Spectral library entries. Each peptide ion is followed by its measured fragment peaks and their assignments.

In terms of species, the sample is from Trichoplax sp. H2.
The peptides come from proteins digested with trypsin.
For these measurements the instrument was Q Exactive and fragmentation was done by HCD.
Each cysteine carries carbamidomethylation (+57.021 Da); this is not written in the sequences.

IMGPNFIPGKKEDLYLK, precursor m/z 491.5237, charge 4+
(136.0750, 239) (imm Y)
(147.1120, 497) (y1)
(155.0804, 100)
(169.1326, 481)
(183.1481, 185)
(186.1225, 140)
(197.1272, 67)
(211.1427, 294)
(212.1015, 127)
(215.1375, 134)
(217.1356, 288) (a2)
(223.1543, 294)
(233.1259, 159)
(234.1230, 65)
(235.1177, 119)
(242.1848, 65) (y2-18)
(243.1320, 120)
(251.1486, 525)
(260.1950, 351) (y2)
(269.1218, 97) (int(GPN))
(283.1741, 138) (int(PGK))
(304.1606, 66)
(304.1980, 74)
(324.2260, 71)
(330.1913, 153)
(359.1682, 113) (int(PNF))
(362.1794, 201)
(373.2791, 75)
(380.1907, 254)
(388.1957, 91)
(397.5619, 120) (y10^3)
(398.1780, 76)
(416.1908, 76) (int(GPNF))
(423.2553, 79) (y3)
(434.2555, 177)
(466.2440, 69)
(470.3307, 589)
(484.2531, 101)
(493.2744, 240)
(502.7460, 214)
(513.2460, 169) (b5)
(522.7858, 99)
(536.3398, 148) (y4)
(547.3127, 97) (y9^2)
(551.2736, 100)
(554.9802, 100)
(589.3794, 260)
(593.8192, 80)
(595.8389, 1000) (y10^2)
(607.3109, 593)
(607.3932, 147)
(615.2947, 109)
(632.3187, 66) (a6)
(643.2894, 104) (b6-17)
(652.3785, 69) (y11^2)
(655.3389, 75) (int(PGKKED))
(660.3115, 152) (b6)
(770.4495, 71)
(780.4117, 128) (y6)
(867.4875, 159)
(908.5010, 87) (y7)
(931.4844, 106)
(1044.5658, 146)
(1190.6750, 124) (y10)
Match probability: 99%

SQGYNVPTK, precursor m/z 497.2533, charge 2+
(70.0295, 28)
(70.0657, 287) (imm P)
(72.0814, 341) (imm V)
(74.0604, 36) (imm T)
(84.0449, 227) (imm Q-17)
(84.0813, 486) (imm K-17)
(86.0969, 515)
(86.4901, 24)
(87.0558, 113) (imm N)
(95.5660, 25)
(96.6014, 25)
(96.7544, 161)
(96.7611, 53)
(100.2791, 24)
(101.0710, 40) (imm Q)
(102.0552, 150)
(105.0661, 1000)
(110.0712, 55)
(115.6302, 25)
(120.0806, 44)
(129.0660, 51)
(129.1021, 537) (y1-18)
(130.0860, 177) (y1-17)
(136.0754, 254) (imm Y)
(143.1183, 27)
(147.1125, 369) (y1)
(157.0971, 29)
(164.0346, 28)
(170.0932, 27)
(172.5379, 26)
(175.1189, 131)
(181.0607, 377)
(186.1237, 45)
(188.1027, 36) (a2)
(198.0876, 38) (b2-18)
(199.0712, 107) (b2-17)
(199.1070, 41) (int(PT))
(199.1789, 37)
(212.1382, 26)
(214.1338, 26) (y4-17^2)
(215.5463, 25)
(216.0978, 541) (b2)
(217.0817, 47)
(231.0975, 35)
(241.0814, 30)
(248.1591, 45) (y2)
(261.9714, 59)
(311.6625, 30)
(335.1342, 116) (int(GYN))
(345.2127, 879) (y3)
(368.1920, 56)
(406.2097, 29)
(444.2804, 100) (y4)
(444.7296, 110) (y8-18^2)
(465.2198, 59)
(488.2507, 30) (parent-18^2)
(558.3246, 52) (y5)
(638.3214, 36)
(670.3646, 35)
(735.3724, 61)
(778.4066, 478) (y7)
(899.3967, 28)
Match probability: 99%

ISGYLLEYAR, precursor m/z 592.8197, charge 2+
(84.0446, 22) (imm E-18)
(84.0813, 28)
(86.0969, 1000) (imm L/I)
(87.0558, 20)
(96.7531, 25)
(96.7594, 43)
(120.0807, 262)
(129.1024, 76)
(130.0866, 22)
(136.0759, 175) (imm Y)
(147.1128, 69)
(157.1334, 150)
(166.0862, 73)
(173.1283, 514) (a2)
(175.1191, 91) (y1)
(183.1126, 50) (b2-18)
(185.1288, 29)
(185.1649, 151)
(200.1387, 94)
(201.1040, 19)
(201.1231, 907) (b2)
(211.1075, 61)
(213.1600, 111)
(214.1183, 57)
(215.1387, 21)
(221.0889, 26) (int(GY))
(228.1340, 644)
(228.1568, 22)
(233.1645, 85)
(240.1337, 61) (b3-18)
(246.0756, 55)
(249.1595, 111) (int(YL-28))
(262.1170, 60)
(263.1023, 214)
(269.1870, 27)
(277.1548, 19) (int(YL))
(280.1286, 385)
(281.0507, 19)
(285.0085, 27)
(299.0601, 25)
(314.2072, 181)
(330.1817, 106)
(346.1400, 24)
(348.1912, 21)
(355.0696, 218)
(375.2013, 47)
(376.1866, 135)
(383.2261, 28)
(393.2128, 288)
(428.2516, 28)
(429.2340, 93)
(445.2051, 50)
(459.2261, 21)
(517.3092, 20)
(530.3041, 50)
(651.3447, 68) (y5)
(714.4285, 63)
(764.4259, 61) (y6)
(843.4843, 52)
(907.4573, 19)
(924.4141, 19)
(971.5673, 39)
(984.5040, 62) (y8)
(1071.5300, 56) (y9)
Match probability: 98%

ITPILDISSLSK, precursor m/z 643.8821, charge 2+
(96.7533, 343)
(96.7600, 456)
(101.0710, 195)
(102.0552, 186)
(110.0711, 152)
(110.4177, 81)
(115.0861, 91)
(120.0808, 682)
(129.1019, 514) (y1-18)
(130.0860, 142) (y1-17)
(136.0751, 815)
(142.1219, 88)
(147.0762, 97)
(147.1118, 366) (y1)
(147.1225, 81)
(157.0965, 89)
(159.0916, 121)
(159.1123, 90)
(173.0915, 154)
(173.1288, 115)
(175.1182, 370)
(183.1133, 110)
(183.1486, 1000)
(186.0866, 117)
(187.1435, 506) (a2)
(199.1802, 107)
(200.1396, 102)
(201.1232, 751)
(211.1438, 569)
(212.1015, 161)
(215.1386, 541) (b2)
(216.0963, 116)
(217.0823, 102)
(227.1744, 118)
(234.1434, 143) (y2)
(249.1574, 106)
(272.1714, 86)
(277.1539, 128)
(325.3449, 77)
(431.1611, 92)
(482.3047, 182)
(536.8138, 838) (y10^2)
(542.4473, 96)
(549.7894, 81)
(552.3303, 106)
(562.7446, 90)
(569.3374, 130)
(659.3356, 103)
(730.3774, 365)
(749.3979, 306) (y7)
(750.3826, 134)
(751.3765, 132)
(862.4879, 886) (y8)
(863.4707, 105)
(913.3835, 106)
(975.5723, 111) (y9)
(1003.5342, 108)
(1072.6155, 136) (y10)
Match probability: 99%

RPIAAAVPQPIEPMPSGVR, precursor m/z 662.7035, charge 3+
(138.0549, 90)
(143.1181, 87) (int(AV-28))
(147.1127, 135)
(157.1331, 109) (int(IA-28))
(171.1132, 68) (int(AV))
(173.1281, 228)
(175.1192, 169) (y1)
(183.1131, 81)
(183.1492, 457) (int(PI-28))
(185.1287, 67) (int(IA))
(187.1442, 37)
(197.1283, 32) (int(VP))
(198.1239, 124) (int(PQ-28))
(201.1059, 68)
(201.1239, 177)
(204.0862, 32)
(211.1437, 241) (int(PI))
(215.1387, 36) (int(IE-28))
(221.1283, 162)
(226.1184, 631) (int(PQ))
(233.1642, 139)
(242.1506, 30) (int(AAV))
(243.1334, 60) (int(IE))
(244.0926, 31)
(249.1239, 74)
(258.1483, 81) (y5^2)
(261.1598, 103)
(261.9720, 62)
(276.1570, 36)
(313.1871, 105) (int(AAAV))
(318.1482, 30)
(330.1824, 30)
(338.1815, 231)
(340.1839, 291) (int(PIE))
(340.2127, 44) (b7^2)
(372.1975, 29) (y7^2)
(389.2399, 38)
(515.2925, 210) (y5)
(541.7879, 93) (y10^2)
(580.3574, 259) (b6)
(602.2919, 29)
(623.3176, 99)
(646.3348, 82) (y6)
(651.4291, 415) (a7)
(670.3638, 29)
(679.4239, 1000) (b7)
(743.3865, 819) (y7)
(793.4156, 277)
(872.4267, 314) (y8)
(875.4357, 88)
(876.5660, 126)
(898.4778, 35)
(904.5338, 596) (b9)
(906.5146, 134)
(976.4769, 108)
(977.4842, 158)
(978.4998, 63)
(985.5282, 91)
(986.5196, 36)
(1007.5596, 90)
(1082.5646, 644) (y10)
(1123.5453, 105)
(1124.5521, 232)
(1125.5713, 83)
Match probability: 99%

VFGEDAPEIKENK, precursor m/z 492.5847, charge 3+
(102.0551, 68) (imm E)
(110.0715, 380)
(120.0808, 1000) (imm F)
(129.0932, 26)
(129.1022, 534) (y1-18)
(130.0862, 223) (y1-17)
(136.0757, 196)
(141.0656, 72)
(143.1178, 77)
(147.1128, 294) (y1)
(157.1332, 112)
(159.0761, 141)
(171.1127, 164)
(173.1282, 87)
(175.1187, 90)
(180.1019, 56)
(181.0959, 30)
(183.1123, 34)
(185.1650, 101)
(187.0711, 144)
(187.1085, 26)
(197.1281, 32)
(199.1810, 28)
(200.1392, 32)
(201.1231, 62)
(203.1211, 88)
(205.0959, 31)
(213.0860, 29)
(215.1383, 28)
(219.1487, 385) (a2)
(223.1548, 131)
(226.1175, 53)
(227.1016, 65)
(229.1171, 27)
(239.1131, 54)
(239.1745, 33)
(247.1439, 66) (b2)
(251.1497, 173)
(261.1526, 97) (y2)
(261.9722, 156)
(262.1397, 28)
(284.1957, 82)
(302.0976, 249) (int(GED))
(332.1927, 29)
(333.1887, 26)
(340.1867, 26) (int(PEI))
(390.1966, 31) (y3)
(429.2391, 77) (y7^2)
(447.2188, 31)
(464.7574, 104) (y8^2)
(483.2558, 33)
(518.2905, 76) (y4)
(522.2736, 27) (y9^2)
(544.2687, 31)
(601.2898, 141)
(615.3045, 101) (y11^2)
(631.3761, 29) (y5)
(700.3547, 62)
(733.3702, 98)
(757.3994, 31)
(800.3377, 52)
(846.4678, 27)
(857.4733, 164) (y7)
(1043.5332, 27) (y9)
Match probability: 99%